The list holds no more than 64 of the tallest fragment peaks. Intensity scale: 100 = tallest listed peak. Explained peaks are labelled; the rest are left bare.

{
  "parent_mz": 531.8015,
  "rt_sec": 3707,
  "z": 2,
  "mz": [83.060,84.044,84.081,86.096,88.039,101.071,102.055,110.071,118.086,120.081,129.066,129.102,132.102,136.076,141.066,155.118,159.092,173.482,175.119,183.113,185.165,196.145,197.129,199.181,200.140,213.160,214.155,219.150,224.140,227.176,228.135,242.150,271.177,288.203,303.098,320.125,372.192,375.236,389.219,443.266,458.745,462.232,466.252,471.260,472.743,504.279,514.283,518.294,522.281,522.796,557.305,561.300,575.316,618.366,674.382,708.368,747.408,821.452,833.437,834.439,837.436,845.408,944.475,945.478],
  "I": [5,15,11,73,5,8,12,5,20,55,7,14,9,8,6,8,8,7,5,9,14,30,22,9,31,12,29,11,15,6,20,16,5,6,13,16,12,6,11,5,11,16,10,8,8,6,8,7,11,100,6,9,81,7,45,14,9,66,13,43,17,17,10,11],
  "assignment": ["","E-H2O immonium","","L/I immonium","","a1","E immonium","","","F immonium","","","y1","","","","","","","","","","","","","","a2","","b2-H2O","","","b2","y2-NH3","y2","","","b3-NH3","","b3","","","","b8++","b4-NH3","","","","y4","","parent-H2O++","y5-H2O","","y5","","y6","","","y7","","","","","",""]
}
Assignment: QLFVGTERI
Certainty: firm
Error: +1.4 ppm
Backbone bonds with an ion: 6 of 8
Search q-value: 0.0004
Order not fixed by the main ion series: Q1-L2, T6-E7

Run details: The sample under study is from Homo sapiens. Recorded for this sample: run type: fraction series; strain: SK-N-MC expressing HLA-A*02:01; material: cells; health: Ewing sarcoma; treatment: interferon gamma; dose: 100 IU/mL; time: 24 h; extract: HLA class I peptides (bb7.2 immunoprecipitation); fraction: 2. No digest: the peptides were measured without adding a protease. Spectra were acquired by HCD fragmentation; the instrument was Orbitrap Fusion.